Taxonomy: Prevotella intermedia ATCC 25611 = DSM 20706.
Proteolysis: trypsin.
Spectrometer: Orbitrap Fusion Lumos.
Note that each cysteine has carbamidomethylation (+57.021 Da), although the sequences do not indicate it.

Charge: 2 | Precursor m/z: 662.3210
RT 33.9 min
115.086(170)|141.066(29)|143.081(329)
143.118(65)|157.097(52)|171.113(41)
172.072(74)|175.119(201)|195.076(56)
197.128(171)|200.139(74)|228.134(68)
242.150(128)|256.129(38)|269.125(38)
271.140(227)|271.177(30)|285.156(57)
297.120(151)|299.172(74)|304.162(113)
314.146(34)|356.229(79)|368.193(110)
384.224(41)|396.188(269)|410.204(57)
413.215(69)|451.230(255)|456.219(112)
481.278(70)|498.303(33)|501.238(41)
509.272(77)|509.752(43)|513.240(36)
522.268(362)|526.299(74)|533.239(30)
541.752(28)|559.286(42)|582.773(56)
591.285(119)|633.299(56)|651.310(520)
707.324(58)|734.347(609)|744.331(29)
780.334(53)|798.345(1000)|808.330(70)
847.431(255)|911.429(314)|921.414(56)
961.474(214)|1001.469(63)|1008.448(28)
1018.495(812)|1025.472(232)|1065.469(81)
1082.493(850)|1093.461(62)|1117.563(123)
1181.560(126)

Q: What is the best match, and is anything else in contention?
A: AAVGNIM(ox)EAFER
Estimated probability: 99%
Not ruled out: nothing close

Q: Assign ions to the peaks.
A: {"y6": 798.345, "y9": 1082.493, "y9-CH4SO": 1018.495, "y6-CH4SO": 734.347, "y5": 651.310, "y4": 522.268, "b2": 143.081, "y7": 911.429, "b5-NH3": 396.188, "y7-CH4SO": 847.431, "y3": 451.230, "y8": 1025.472, "int(VGN)": 271.140, "y8-CH4SO": 961.474, "y1": 175.119, "a2": 115.086, "b3": 242.150, "y10": 1181.560, "y10-CH4SO": 1117.563, "y10^2+": 591.285, "y2": 304.162, "y7^2+": 456.219, "y9-NH3": 1065.469, "b6-NH3": 509.272, "int(GN)": 172.072, "b4": 299.172, "b6": 526.299, "int(NI-CO)": 200.139, "b5": 413.215, "int(NI)": 228.134, "int(AV-CO)": 143.118, "int(GNI)": 285.156, "y10-NH3^2+": 582.773, "y5-H2O": 633.299, "y6-H2O": 780.334, "int(VG)": 157.097, "y9-CH4SO^2+": 509.752, "y10-CH4SO^2+": 559.286, "int(VGNI)": 384.224, "int(AV)": 171.113, "y8^2+": 513.240, "a6": 498.303, "a4": 271.177, "y9-NH3^2+": 533.239, "y9^2+": 541.752, "y8-NH3": 1008.448}

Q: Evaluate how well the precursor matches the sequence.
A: The theoretical value, m/z 662.3217, yields a relative error of -1.1 ppm.

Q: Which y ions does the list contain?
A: y1, y2, y3, y4, y5, y6, y7, y8, y9 and y10.